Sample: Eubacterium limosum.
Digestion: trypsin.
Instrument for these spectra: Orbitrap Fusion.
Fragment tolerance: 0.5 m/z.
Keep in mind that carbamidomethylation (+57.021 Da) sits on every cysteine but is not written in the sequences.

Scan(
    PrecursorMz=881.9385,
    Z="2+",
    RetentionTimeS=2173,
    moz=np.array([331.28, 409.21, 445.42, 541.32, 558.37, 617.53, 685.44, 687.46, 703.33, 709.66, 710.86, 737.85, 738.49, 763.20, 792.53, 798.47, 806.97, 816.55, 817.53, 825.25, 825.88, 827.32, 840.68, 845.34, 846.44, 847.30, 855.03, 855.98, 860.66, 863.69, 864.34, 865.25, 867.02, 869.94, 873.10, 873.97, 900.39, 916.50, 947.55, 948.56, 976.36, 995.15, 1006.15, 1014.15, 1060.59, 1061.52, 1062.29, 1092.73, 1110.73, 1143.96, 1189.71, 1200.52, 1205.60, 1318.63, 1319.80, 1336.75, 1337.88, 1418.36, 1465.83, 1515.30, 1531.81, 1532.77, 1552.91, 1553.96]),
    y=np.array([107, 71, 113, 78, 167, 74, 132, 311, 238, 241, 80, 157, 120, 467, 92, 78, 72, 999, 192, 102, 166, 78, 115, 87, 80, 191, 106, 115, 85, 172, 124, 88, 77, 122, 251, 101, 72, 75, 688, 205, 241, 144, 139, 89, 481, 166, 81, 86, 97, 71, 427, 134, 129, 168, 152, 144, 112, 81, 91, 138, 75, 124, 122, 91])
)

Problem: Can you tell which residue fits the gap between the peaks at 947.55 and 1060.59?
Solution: The gap comes to 113.04. The residue that fits is leucine or isoleucine (L/I), residue mass 113.08.

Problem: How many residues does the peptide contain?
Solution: Peptide length = 15 residues.

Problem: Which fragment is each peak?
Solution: y3 331.28 | y4 445.42 | y5 558.37 | y6 687.46 | y7 816.55 | y8 947.55 | y9 1060.59 | y10 1189.71 | y11 1336.75 | y12 1465.83 | y13 1552.91 | b6 703.33 | b10 1205.60 | b11 1318.63 | b13 1531.81 | y5-NH3 541.32 | b4-H2O 409.21 | b6-H2O 685.44 | parent-H2O++ 873.10 | y7 isotope 817.53 | y8 isotope 948.56 | y9 isotope 1061.52 | b11 isotope 1319.80 | y11 isotope 1337.88 | y13 isotope 1553.96

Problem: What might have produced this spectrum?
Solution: LPSEFELMEELNVGR
Match probability: 99%

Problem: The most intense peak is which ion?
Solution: The ion observed at m/z 816.55 is y7. It represents the last 7 residues (EELNVGR), charge 1+.